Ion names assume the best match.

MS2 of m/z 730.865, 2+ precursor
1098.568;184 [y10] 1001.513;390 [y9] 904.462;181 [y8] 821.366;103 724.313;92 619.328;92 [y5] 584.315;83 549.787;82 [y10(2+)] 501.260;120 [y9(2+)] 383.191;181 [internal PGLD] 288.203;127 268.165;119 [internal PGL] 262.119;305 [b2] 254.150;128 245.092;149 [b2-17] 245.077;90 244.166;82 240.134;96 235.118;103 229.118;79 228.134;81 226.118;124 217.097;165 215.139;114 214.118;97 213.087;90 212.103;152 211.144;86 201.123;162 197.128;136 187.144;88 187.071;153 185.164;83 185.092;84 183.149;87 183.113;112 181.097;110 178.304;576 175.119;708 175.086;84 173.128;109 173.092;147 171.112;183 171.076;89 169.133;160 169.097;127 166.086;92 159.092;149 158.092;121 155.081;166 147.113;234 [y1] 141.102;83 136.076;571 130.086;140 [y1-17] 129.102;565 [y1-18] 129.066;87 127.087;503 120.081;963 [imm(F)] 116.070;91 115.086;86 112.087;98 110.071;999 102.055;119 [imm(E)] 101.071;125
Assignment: FNTPPGLDEETLK
Assignment confidence: confident
Not ruled out: none in contention
PTMs: none; Calculated monoisotopic mass: 1459.7195 Da; Backbone bonds with an ion: 6 of 12; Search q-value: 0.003; Measured neutral mass: 1459.715 Da; Peptide ends: one end was not made by the enzyme; Residues the ladder does not order: F1-N2, G6-D8, E9-L12

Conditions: Species: Scylla paramamosain. The protease used was trypsin. The peptide ions were fragmented by HCD; the mass spectrometer was Orbitrap Fusion Lumos.